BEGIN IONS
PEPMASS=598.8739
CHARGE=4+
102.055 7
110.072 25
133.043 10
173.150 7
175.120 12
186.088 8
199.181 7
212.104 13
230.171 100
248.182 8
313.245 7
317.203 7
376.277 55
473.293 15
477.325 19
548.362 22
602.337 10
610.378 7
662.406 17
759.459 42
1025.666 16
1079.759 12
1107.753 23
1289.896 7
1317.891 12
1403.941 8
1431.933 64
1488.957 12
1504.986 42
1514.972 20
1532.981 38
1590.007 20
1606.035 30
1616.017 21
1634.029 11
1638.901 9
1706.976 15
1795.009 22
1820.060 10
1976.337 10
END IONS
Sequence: (tmt)-K(tmt)YK(tmt)PLNTTPNATK(tmt) [almost certain]
Modified residues: a TMT 6/10/11-plex tag on the N-terminus, a TMT 6/10/11-plex tag on K1, a TMT 6/10/11-plex tag on K3 and a TMT 6/10/11-plex tag on K13
Monoisotopic mass: 2391.4661 Da
Share of listed intensity explained: 70%
Protein: Serine/threonine-protein phosphatase 1 regulatory subunit 10 (PPP1R10, Q96QC0)
Position in protein: 262-274
Taxon: Homo sapiens
Peak annotations: 186.088 (internal NA); 212.104 (internal PN); 230.171 (cleaved tag); 376.277 (y1); 477.325 (y2); 548.362 (y3); 662.406 (y4); 759.459 (y5); 1079.759 (a3); 1107.753 (b3); 1289.896 (a5); 1317.891 (b5); 1403.941 (a6); 1431.933 (b6); 1504.986 (a7); 1514.972 (b7-H2O); 1532.981 (b7); 1606.035 (a8); 1616.017 (b8-H2O); 1634.029 (b8)

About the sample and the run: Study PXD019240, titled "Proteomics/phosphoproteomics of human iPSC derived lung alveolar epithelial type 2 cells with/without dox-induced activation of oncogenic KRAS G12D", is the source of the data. The sample under study is from Homo sapiens. Experimental condition: strain: iPSC line with NKX2-1 GFP and SFTPC tdTomato reporters; material: iPSC-derived alveolar epithelial type 2 cells; genotype: doxycycline-inducible KRAS G12D in AAVS1; extract: whole proteome; tmt mix: doxycycline vs vehicle. Protease used: trypsin. The instrument used was Q Exactive HF-X. Multiply charged fragments may be listed at their singly charged m/z, since the data were charge-deconvoluted.